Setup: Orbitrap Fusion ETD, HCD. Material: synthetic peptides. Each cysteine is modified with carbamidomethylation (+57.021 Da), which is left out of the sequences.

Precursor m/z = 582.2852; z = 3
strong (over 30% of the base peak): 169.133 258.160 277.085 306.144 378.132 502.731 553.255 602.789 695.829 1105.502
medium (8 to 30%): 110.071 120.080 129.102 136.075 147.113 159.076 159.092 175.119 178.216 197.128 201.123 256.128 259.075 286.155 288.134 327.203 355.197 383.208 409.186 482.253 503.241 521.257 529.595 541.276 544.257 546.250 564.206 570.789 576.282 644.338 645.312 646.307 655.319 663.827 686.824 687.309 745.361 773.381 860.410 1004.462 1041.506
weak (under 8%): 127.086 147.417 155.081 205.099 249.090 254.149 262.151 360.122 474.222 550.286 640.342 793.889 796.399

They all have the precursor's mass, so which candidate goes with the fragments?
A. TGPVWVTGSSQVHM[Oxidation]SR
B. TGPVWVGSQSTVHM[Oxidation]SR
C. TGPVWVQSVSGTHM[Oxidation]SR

Answer: A
Matched fragment ions of the b and y series: 20 for A, 17 for B and 17 for C.

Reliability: firm
Identified fragments: {"imm H": 110.071, "int(GP-28)": 127.086, "int(GP)": 155.081, "b2": 159.076, "imm W": 159.092, "int(PV-28)": 169.133, "y1": 175.119, "int(PV)": 197.128, "int(VT)": 201.123, "y3^2": 205.099, "int(GPV)": 254.149, "b3": 256.128, "int(VW-28)": 258.160, "y2": 262.151, "int(VW)": 286.155, "a4": 327.203, "b4": 355.197, "int(PVW)": 383.208, "y3": 409.186, "y8^2": 474.222, "y4-64": 482.253, "y9^2": 502.731, "y9^2+i": 503.241, "y10-64^2": 521.257, "y14^3": 529.595, "b5": 541.276, "y10^2": 553.255, "y11-64^2": 570.789, "p-18^3": 576.282, "y11^2": 602.789, "b6": 640.342, "y5": 645.312, "y5+i": 646.307, "y12-64^2": 663.827, "y12-18^2": 686.824, "y12-17^2": 687.309, "y12^2": 695.829, "y13^2": 745.361, "y14^2": 793.889, "y7-64": 796.399, "y7": 860.410, "y9": 1004.462, "y10-64": 1041.506, "y10": 1105.502}